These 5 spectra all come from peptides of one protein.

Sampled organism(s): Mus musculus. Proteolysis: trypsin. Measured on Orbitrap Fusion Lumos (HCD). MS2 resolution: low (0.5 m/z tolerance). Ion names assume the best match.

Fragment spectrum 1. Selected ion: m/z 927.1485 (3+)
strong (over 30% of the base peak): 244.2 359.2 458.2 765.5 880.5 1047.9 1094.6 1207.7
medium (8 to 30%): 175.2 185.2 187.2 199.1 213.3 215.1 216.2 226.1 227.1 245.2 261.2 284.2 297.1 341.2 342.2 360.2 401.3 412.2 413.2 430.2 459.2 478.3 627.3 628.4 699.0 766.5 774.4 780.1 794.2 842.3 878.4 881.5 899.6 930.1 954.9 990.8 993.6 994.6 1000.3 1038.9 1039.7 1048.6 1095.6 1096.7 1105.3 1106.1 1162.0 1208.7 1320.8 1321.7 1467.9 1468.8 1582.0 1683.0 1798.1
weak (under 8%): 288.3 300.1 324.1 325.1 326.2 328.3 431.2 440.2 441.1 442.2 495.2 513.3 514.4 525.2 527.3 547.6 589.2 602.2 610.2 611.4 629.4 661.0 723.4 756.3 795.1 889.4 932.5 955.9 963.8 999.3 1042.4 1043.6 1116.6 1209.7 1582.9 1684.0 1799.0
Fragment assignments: y1 +R 175.2, y2 +I 288.3, y3 +I 401.3, y4 +L 514.4, y5 +N 628.4, y6 +H 765.5, y7 +D 880.5, y8 +I 993.6, y9 +T 1094.6, y10 +L 1207.7, y11 +L 1320.8, y12 +F 1467.9, y13 +N 1582.0, y14 +T 1683.0, y14^2 842.3, y15 +D 1798.1, y15^2 899.6, y16^2 +Q 963.8, y18^2 +PA 1047.9, y18^3 699.0, y19^2 +D 1105.3, y20^2 +I 1162.0, b2 +NE 244.2, b3 +D 359.2, b4 +V 458.2, b2-18 226.1, b2-17 227.1, b3-18 341.2, b3-17 342.2, b4-18 440.2, b4-17 441.1, a2 216.2, a4 430.2, b3 isotope 360.2, b4 isotope 459.2, y5 isotope 629.4, y6 isotope 766.5, y7 isotope 881.5, y8 isotope 994.6, y9 isotope 1095.6, y10 isotope 1208.7, y11 isotope 1321.7, y12 isotope 1468.8, y13 isotope 1582.9, y14 isotope 1684.0, y15 isotope 1799.0
Candidates, best first:
#1 NEDVIDPAQDTNFLLTIDHNLIIR (confidence 99%)

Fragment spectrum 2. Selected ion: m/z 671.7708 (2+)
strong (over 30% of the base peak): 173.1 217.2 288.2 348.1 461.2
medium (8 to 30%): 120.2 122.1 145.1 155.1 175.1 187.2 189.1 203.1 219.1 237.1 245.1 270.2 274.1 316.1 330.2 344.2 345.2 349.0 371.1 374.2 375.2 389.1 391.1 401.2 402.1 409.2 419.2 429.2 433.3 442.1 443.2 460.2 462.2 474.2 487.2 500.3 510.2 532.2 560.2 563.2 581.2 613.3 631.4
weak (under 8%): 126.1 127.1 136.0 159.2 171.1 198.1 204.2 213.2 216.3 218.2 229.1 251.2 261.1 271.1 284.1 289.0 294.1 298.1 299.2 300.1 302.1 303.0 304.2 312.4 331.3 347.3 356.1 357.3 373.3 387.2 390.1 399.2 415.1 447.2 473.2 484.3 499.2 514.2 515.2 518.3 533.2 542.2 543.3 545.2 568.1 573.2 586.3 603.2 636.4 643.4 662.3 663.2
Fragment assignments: y1 +C 122.1, y2 +D 237.1, y3 +G 294.1, y4 +D 409.2, y5 +T 510.2, y6 +A 581.2, b2 +SE 217.2, b3 +M 348.1, b4 +L 461.2, b5 +V 560.2, b6 +A 631.4, y4-18 391.1, y6-18 563.2, b4-18 443.2, b5-18 542.2, b6-18 613.3, a2 189.1, a4 433.3, a5 532.2, b4 isotope 462.2
Candidates, best first:
#1 SEMLVAMATDGDC (confidence 99%)

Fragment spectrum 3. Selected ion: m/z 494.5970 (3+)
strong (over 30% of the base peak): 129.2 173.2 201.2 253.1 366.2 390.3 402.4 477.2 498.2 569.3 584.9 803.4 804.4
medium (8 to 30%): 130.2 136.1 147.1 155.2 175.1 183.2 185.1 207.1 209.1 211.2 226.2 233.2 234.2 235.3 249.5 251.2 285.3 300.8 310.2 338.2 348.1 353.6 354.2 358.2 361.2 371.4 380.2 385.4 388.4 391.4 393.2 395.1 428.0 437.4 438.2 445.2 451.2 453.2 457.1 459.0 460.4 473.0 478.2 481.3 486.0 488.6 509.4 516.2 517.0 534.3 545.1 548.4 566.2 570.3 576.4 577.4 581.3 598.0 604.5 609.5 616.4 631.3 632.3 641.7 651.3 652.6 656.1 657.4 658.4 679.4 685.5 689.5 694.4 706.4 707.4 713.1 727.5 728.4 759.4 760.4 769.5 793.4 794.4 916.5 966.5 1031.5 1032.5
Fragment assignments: y1 +R 175.1, y2 +W 361.2, y3 +H 498.2, y4 +A 569.3, y5 +H 706.4, y6 +P 803.4, y6^2 402.4, y7 +I 916.5, y7^2 459.0, y8 +D 1031.5, y8^2 516.2, y9^2 +H 584.9, y9^3 390.3, b2 +LS 201.2, b4^2 +LH 226.2, b5 +D 566.2, b6 +I 679.4, b2-18 183.2, a2 173.2, y4 isotope 570.3, y6 isotope 804.4, y8 isotope 1032.5
Candidates, best first:
#1 LSLHDIPHAHWR (confidence 99%)

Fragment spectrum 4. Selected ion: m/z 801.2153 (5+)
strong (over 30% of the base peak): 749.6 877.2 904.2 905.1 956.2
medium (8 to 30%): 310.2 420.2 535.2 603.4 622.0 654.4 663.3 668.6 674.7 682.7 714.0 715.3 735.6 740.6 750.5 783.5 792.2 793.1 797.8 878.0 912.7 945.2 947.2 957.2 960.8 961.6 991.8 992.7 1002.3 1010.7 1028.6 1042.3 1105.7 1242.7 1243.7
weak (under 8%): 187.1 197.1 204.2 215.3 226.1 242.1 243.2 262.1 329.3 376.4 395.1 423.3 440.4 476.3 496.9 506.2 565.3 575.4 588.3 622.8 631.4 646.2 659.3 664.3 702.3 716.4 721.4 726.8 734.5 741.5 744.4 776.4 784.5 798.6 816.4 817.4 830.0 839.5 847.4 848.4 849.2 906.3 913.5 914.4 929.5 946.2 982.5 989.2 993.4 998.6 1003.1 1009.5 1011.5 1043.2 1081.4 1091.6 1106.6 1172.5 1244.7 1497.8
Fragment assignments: y2 +DK 262.1, y4 +SA 420.2, y5 +D 535.2, y6 +Q 663.3, y7 +L 776.4, y8 +A 847.4, y9 +Y 1010.7, y14^2 792.2, y16^2 +GI 877.2, y17^2 +A 912.7, y18^2 +S 956.2, y19^2 +A 991.8, b3 +TAR 329.3, b6 +PNN 654.4, b10 1105.7, b11 +H 1242.7, b11^2 622.0, b13^2 +PS 714.0, b14 +A 1497.8, b14^2 749.6, b17^2 +PPD 904.2, b19^3 +LT 674.7, y6-17 646.2, y9-17 993.4, b18^2 or y28-18^3 960.8, y20^2 or y30^3 1042.3, y6 isotope 664.3, y9 isotope 1011.5, b10 isotope 1106.6, b11 isotope 1243.7
Candidates, best first:
#1 TARPNNPQLLHPSAPPDLTASAGIYRGPVYALQDSADK (confidence 99%)

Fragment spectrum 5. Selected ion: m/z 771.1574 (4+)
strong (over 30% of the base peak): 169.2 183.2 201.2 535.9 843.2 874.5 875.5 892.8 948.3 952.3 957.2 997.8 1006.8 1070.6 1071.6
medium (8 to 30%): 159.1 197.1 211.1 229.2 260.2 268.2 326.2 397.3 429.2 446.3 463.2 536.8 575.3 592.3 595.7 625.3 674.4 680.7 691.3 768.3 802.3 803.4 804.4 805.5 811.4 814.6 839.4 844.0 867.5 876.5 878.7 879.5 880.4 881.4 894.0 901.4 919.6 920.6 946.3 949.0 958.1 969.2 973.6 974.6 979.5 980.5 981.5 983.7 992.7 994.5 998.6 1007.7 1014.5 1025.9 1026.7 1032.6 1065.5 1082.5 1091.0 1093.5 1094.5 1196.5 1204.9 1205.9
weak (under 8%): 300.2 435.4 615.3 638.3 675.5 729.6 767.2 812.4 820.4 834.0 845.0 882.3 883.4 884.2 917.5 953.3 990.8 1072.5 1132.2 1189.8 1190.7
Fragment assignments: y2 +LK 260.2, y3 +W 446.3, y4 +E 575.3, y5 +V 674.4, y6 +E 803.4, y7 +A 874.5, y8 +V 973.6, y9 +P 1070.6, y9^2 535.9, y17^2 969.2, y18^2 +L 1025.9, y19^2 +L 1082.5, y25^3 952.3, b2 +EV 229.2, b3 +P 326.2, b6 +LDH 691.3, b7 +E 820.4, b9 +VL 1032.6, b17^2 957.2, b18^2 +V 1006.8, b22^2 1204.9, b2-18 211.1, b8-18 901.4, b9-18 1014.5, b17-18^2 948.3, b18-18^2 997.8, a2 201.2, W immonium 159.1, y5 isotope 675.5, y7 isotope 875.5, y8 isotope 974.6, y9 isotope 1071.6
Candidates, best first:
#1 EVPLDHEVLLQCRPPEGVPVAEVEWLK (confidence 99%)

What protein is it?
Netrin receptor UNC5B (Unc5b, Q8K1S3).

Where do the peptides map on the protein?
EVPLDHEVLLQCRPPEGVPVAEVEWLK (163-189), NEDVIDPAQDTNFLLTIDHNLIIR (190-213), TARPNNPQLLHPSAPPDLTASAGIYRGPVYALQDSADK (428-465), LSLHDIPHAHWR (756-767), SEMLVAMATDGDC (933-945).

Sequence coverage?
They account for 114 of the protein's 945 residues (12%).